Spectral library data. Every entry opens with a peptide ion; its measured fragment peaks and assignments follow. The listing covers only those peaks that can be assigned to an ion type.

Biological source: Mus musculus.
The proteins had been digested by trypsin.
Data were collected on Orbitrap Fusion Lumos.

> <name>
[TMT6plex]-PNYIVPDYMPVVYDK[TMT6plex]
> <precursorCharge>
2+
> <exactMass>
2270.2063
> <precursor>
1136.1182
136.076 <9.3> Imm-Y
169.134 <7.8> internal VP-28
197.129 <9.4> internal VP
213.087 <18.6> internal PD
230.171 <100.0> whole tag
296.198 <6.7> internal PVV
328.171 <5.7> internal MPV
376.151 <18.3> internal PDY
376.277 <44.5> y1
413.272 <9.8> a2
441.267 <41.6> b2
491.305 <10.7> y2
576.336 <54.6> a3
604.330 <74.7> b3
654.368 <17.5> y3
689.420 <22.5> a4
717.415 <62.9> b4
753.435 <15.2> y4
816.483 <23.8> b5
949.555 <16.6> y6
1028.564 <8.0> b7
1191.625 <7.3> b8
Confidence: 99%

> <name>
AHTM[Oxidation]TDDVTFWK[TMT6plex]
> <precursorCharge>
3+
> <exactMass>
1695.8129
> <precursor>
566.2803
120.081 <77.1> Imm-F
159.092 <50.3> Imm-W
181.109 <5.2> a2
209.104 <32.3> b2
230.171 <42.0> whole tag
249.091 <7.4> internal TM[Oxidation]
273.168 <15.5> y2-17^2
292.141 <3.5> b3-18
310.152 <9.6> b3
328.129 <2.9> b6-18^2
332.110 <3.3> internal TDD
376.276 <100.0> y1
457.187 <4.7> b4
540.225 <3.8> b5-18
545.330 <4.2> y2-17
562.356 <83.2> y2
673.262 <5.4> b6
709.424 <16.6> y3
724.290 <8.6> b7-64
770.278 <8.0> b7-18
788.288 <15.6> b7
810.472 <8.2> y4
869.348 <2.9> b8-18
887.357 <3.9> b8
970.394 <7.2> b9-18
Confidence: 99%

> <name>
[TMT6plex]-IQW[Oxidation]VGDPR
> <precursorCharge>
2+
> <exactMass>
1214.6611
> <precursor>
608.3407
157.109 <1.5> y1-18
158.093 <3.4> y1-17
175.119 <33.2> y1
230.171 <26.9> whole tag
254.162 <4.4> y2-18
255.146 <10.2> y2-17
272.172 <100.0> y2
315.260 <14.0> a1
343.255 <15.5> b1
443.319 <2.7> a2
471.314 <14.1> b2
645.394 <2.1> a3
673.389 <8.7> b3
744.463 <1.8> a4
772.458 <2.3> b4
829.479 <2.3> b5
944.506 <11.8> b6
Confidence: 90%